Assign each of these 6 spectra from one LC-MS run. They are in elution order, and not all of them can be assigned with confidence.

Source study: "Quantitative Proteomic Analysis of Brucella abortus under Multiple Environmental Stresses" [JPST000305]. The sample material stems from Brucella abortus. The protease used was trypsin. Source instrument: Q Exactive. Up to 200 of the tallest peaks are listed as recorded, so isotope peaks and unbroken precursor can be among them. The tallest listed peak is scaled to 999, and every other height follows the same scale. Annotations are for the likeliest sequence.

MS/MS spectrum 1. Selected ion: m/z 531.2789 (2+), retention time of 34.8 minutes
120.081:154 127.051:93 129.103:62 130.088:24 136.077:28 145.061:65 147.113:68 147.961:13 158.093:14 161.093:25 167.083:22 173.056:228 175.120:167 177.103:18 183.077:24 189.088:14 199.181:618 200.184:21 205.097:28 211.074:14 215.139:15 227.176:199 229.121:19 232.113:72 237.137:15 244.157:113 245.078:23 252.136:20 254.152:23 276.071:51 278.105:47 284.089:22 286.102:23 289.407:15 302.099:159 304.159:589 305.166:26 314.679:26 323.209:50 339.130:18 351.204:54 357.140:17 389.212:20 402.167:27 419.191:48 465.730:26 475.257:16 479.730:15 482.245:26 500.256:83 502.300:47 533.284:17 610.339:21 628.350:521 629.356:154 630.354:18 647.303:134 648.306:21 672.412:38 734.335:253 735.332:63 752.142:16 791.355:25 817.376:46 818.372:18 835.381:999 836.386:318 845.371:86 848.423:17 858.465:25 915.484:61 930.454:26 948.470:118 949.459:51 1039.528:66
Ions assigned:
* 175.120 = y1 +R
* 304.159 = y2 +E
* 419.191 = y3 +D
* 647.303 = y5 +DI
* 734.335 = y6 +S
* 835.381 = y7 +T
* 948.470 = y8 +L
* 227.176 = b2 +LL
* 158.093 = y1-NH3
* 402.167 = y3-NH3
* 817.376 = y7-H2O
* 930.454 = y8-H2O
* 465.730 = y8-H2O++
* 199.181 = a2
* 161.093 = internal-TS-CO
* 189.088 = internal-TS
* 215.139 = internal-LT
* 229.121 = internal-DI
* 245.078 = internal-DE
* 200.184 = a2 isotope
* 648.306 = y5 isotope
* 735.332 = y6 isotope
* 818.372 = y7-H2O isotope
* 836.386 = y7 isotope
Peptide: LLTSDIDER
Posterior probability: 99%
Elemental formula: C44H76N12O18

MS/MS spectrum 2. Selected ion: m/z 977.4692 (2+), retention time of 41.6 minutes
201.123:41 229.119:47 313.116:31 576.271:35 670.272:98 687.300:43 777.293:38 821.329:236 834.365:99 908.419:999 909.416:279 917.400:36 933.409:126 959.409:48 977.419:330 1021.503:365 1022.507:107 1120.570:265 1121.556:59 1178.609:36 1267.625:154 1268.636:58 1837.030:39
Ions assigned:
* 908.419 = y8
* 1021.503 = y9 +I
* 1120.570 = y10 +V
* 229.119 = b2 +DL
* 687.300 = b6
* 834.365 = b7 +F
* 670.272 = b6-NH3
* 201.123 = a2
* 909.416 = y8 isotope
* 1022.507 = y9 isotope
Peptide: DLESNQFVIPSSGHHMR
Posterior probability: 90%
Elemental formula: C83H128N26O27S

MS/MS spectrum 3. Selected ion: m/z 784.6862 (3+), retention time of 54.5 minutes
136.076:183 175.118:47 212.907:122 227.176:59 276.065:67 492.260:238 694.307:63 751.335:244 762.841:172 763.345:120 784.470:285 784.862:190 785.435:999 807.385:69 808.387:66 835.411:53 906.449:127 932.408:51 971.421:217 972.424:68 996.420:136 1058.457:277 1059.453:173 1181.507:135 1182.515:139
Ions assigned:
* 175.118 = y1 +R
* 492.260 = y4 +GPY
* 751.335 = y7 +GSD
* 971.421 = y9 +GY
* 1058.457 = y10 +S
* 694.307 = b6
* 807.385 = b7 +I
* 906.449 = b8 +V
* 1181.507 = b10 +C[+57.0215]D
* 227.176 = internal-LI
* 276.065 = internal-DC[+57.0215]
* 136.076 = Y immonium
* 808.387 = b7 isotope
* 972.424 = y9 isotope
* 1059.453 = y10 isotope
* 1182.515 = b10 isotope
Peptide: ADC[+57.0215]PHLIVC[+57.0215]DISGYGSDGPYR
Posterior probability: 90%
Elemental formula: C100H150N28O34S2

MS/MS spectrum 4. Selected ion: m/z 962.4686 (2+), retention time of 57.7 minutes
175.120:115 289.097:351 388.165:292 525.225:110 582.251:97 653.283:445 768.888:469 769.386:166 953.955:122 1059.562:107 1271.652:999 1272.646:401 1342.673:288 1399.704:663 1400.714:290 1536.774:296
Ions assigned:
* 175.120 = y1 +R
* 1059.562 = y9
* 1271.652 = y11 +PD
* 1342.673 = y12 +A
* 1399.704 = y13 +G
* 1536.774 = y14 +H
* 768.888 = y14++
* 289.097 = b2 +C[+57.0215]Q
* 388.165 = b3 +V
* 525.225 = b4 +H
* 582.251 = b5 +G
* 653.283 = b6 +A
* 953.955 = prec-NH3++
* 769.386 = y14++ isotope
* 1272.646 = y11 isotope
* 1400.714 = y13 isotope
Peptide: C[+57.0215]QVHGAPDIDIESLVDR
Posterior probability: 90%
Elemental formula: C80H130N24O29S

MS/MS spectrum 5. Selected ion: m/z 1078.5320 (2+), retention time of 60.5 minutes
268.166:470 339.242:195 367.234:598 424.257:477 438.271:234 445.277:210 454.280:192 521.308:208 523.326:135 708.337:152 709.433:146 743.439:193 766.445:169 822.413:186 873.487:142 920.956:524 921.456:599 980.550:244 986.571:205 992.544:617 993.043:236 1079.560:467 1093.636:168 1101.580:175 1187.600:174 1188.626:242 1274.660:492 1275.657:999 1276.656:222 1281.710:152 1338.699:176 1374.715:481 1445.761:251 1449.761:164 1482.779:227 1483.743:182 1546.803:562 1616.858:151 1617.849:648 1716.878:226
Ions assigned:
* 454.280 = y4
* 980.550 = y9
* 1093.636 = y10 +L
* 1281.710 = y12 +GM
* 1338.699 = y13 +G
* 1482.779 = y15 +GS
* 920.956 = y18++ +PTC[+57.0215]
* 921.456 = y18++ isotope
Peptide: ISDPTC[+57.0215]GSGGMLVQVAEHVAK
Posterior probability: 90%
Elemental formula: C90H150N26O31S2

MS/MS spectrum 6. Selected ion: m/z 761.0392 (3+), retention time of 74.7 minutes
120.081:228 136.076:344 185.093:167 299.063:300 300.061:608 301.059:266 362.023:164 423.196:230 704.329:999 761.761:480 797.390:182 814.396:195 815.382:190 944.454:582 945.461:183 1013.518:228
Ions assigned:
* 704.329 = y6
* 423.196 = b4
* 797.390 = b7 +IFN
* 944.454 = b8 +F
* 120.081 = F immonium
* 136.076 = Y immonium
* 945.461 = b8 isotope
Peptide: DVAHIFNFITGYAQPAEEMK
Posterior probability: 60%